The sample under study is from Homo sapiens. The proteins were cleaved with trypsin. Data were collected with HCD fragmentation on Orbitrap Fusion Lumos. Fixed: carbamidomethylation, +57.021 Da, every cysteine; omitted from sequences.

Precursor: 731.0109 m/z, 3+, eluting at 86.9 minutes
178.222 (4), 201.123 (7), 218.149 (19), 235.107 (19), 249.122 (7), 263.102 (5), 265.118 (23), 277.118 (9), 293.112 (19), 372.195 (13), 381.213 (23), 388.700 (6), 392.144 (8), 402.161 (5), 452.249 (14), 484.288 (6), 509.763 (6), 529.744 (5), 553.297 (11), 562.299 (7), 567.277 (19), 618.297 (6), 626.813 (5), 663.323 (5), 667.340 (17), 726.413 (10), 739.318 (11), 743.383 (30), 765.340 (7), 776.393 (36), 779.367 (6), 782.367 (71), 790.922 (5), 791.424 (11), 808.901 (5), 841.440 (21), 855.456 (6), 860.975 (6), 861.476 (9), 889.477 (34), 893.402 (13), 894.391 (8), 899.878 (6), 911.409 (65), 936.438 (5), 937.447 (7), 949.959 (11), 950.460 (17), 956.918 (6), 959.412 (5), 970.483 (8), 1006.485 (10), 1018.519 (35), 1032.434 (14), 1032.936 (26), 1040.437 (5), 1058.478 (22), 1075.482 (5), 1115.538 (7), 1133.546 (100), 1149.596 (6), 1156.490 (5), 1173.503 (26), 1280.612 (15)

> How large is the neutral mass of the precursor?
Result 2190.011 Da; calc: (m/z − 1.00728) × 3.

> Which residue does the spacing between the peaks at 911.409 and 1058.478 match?
It works out to 147.069, which fits phenylalanine (F) (residue mass 147.068).

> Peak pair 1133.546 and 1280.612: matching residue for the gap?
It works out to 147.066, which fits phenylalanine (F) (residue mass 147.068).

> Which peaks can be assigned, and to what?
218.149 is y(2) +AK; 381.213 is y(3) +Y; 452.249 is y(4) +A; 553.297 is y(5) +T; 667.340 is y(6) +N; 782.367 is y(7) +N(deam); 911.409 is y(8) +E; 1058.478 is y(9) +F; 529.744 is y(9)++; 1173.503 is y(10) +D; 949.959 is y(16)++; 293.112 is b(2) +YE; 562.299 is b(4) +LR; 776.393 is b(6) +VD; 388.700 is b(6)++; 889.477 is b(7) +L; 1018.519 is b(8) +E; 509.763 is b(8)++; 1133.546 is b(9) +D; 567.277 is b(9)++; 1280.612 is b(10) +F; 201.123 is y(2)-NH3; 765.340 is y(7)-NH3; 894.391 is y(8)-NH3; 1115.538 is b(9)-H2O; 265.118 is a(2); 861.476 is a(7); 235.107 is int AY; 249.122 is int FE-CO; 263.102 is int DF; 277.118 is int FE; 392.144 is int EDF; 402.161 is int N(deam)NTA; 484.288 is int LRVD; 950.460 is y(16)++ isotope

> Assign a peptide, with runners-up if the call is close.
YELRVDLEDFEN(deam)NTAYAK
Estimated probability: 85%
Next best: YELRVDLEDFENN(deam)TAYAK, probability 10%
The fragments leave the site open.